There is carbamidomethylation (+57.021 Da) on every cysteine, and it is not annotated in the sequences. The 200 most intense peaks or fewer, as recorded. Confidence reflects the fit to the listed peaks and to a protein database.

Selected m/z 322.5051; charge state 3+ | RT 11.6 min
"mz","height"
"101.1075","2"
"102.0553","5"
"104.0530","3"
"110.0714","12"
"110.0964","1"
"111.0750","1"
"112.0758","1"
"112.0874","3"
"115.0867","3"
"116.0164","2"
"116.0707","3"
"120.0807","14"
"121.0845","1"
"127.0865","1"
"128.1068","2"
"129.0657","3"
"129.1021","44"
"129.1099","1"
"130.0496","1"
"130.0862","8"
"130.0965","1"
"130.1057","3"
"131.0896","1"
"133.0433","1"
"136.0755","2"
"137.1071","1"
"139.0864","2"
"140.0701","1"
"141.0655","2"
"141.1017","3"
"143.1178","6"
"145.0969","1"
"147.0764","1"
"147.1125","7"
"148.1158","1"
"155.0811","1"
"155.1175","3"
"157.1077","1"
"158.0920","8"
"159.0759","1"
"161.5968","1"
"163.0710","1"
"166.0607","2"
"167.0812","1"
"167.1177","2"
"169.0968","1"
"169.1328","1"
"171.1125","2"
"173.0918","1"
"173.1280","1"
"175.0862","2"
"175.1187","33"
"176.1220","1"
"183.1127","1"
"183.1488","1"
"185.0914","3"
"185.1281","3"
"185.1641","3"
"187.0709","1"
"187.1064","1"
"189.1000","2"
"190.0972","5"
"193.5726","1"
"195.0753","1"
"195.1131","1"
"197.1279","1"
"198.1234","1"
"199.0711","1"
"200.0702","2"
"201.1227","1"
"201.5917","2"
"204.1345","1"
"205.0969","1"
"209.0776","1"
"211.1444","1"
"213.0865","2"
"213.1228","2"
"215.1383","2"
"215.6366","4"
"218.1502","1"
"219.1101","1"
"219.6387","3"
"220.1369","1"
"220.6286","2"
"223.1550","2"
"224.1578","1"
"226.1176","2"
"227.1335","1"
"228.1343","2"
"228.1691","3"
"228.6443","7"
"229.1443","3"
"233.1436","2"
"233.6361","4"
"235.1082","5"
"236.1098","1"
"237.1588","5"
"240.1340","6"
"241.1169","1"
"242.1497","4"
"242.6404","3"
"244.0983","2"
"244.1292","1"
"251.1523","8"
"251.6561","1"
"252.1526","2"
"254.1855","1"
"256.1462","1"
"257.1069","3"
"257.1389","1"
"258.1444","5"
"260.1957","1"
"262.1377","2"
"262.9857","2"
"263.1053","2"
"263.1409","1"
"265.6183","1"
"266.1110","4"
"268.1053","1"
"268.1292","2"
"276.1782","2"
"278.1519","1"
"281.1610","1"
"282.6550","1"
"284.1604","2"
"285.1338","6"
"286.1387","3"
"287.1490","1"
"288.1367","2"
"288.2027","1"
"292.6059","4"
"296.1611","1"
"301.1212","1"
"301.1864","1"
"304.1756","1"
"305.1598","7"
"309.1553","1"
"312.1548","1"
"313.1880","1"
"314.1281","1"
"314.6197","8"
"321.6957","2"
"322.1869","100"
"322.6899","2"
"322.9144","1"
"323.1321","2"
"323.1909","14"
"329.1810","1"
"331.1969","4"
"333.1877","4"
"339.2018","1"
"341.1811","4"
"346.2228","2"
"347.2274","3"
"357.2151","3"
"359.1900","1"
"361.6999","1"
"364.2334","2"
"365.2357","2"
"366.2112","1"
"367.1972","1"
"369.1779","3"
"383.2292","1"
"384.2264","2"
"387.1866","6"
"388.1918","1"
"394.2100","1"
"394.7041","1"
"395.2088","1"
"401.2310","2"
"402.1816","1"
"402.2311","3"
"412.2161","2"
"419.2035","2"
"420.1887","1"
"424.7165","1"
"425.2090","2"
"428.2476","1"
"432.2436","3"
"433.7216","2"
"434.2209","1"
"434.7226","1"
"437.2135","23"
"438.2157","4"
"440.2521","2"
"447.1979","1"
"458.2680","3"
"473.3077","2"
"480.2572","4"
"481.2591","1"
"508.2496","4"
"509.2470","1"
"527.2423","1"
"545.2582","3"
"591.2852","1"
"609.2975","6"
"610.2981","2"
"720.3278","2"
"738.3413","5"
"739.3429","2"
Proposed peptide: VKETADFR
Confidence in the match: very strong, 99%
Mods: none; Molecular formula: C42H68N12O14; Theoretical neutral mass: 964.4978 Da; Bond coverage: 7 of 7; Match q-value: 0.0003; Stretches of unproven order: none
Labelled peaks: y1 at 175.1187, y2(2+) at 161.5968, y3 at 437.2135, y3(2+) at 219.1101, y4 at 508.2496, y5 at 609.2975, y6 at 738.3413, y7(2+) at 433.7216, b2 at 228.1691, b3 at 357.2151, y1-H2O at 157.1077, y1-NH3 at 158.0920, y2-H2O at 304.1756, y2-NH3 at 305.1598, y3-H2O at 419.2035, y3-NH3 at 420.1887, y5-H2O at 591.2852, y6-H2O at 720.3278, y7-H2O(2+) at 424.7165, y7-NH3(2+) at 425.2090, b2-NH3 at 211.1444, b3-H2O at 339.2018, b4-H2O at 440.2521, b4-H2O(2+) at 220.6286, b5-H2O(2+) at 256.1462, internal-KET-H2O at 341.1811, internal-KET at 359.1900, immonium K at 101.1075, immonium E at 102.0553, immonium R-NH3 at 112.0874, immonium F at 120.0807, immonium F+i at 121.0845, y1+i at 176.1220, y7(2+)+i at 434.2209, y7(2+)+2i at 434.7226, y3+i at 438.2157, y5+i at 610.2981, y6+i at 739.3429

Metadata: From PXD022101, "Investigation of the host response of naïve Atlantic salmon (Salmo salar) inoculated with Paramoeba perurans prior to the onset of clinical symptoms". The sample under study is from Salmo salar. Conditions of this sample: material: blood serum. Cleaved with trypsin. The mass spectrometer used was Q Exactive, with HCD as the fragmentation method.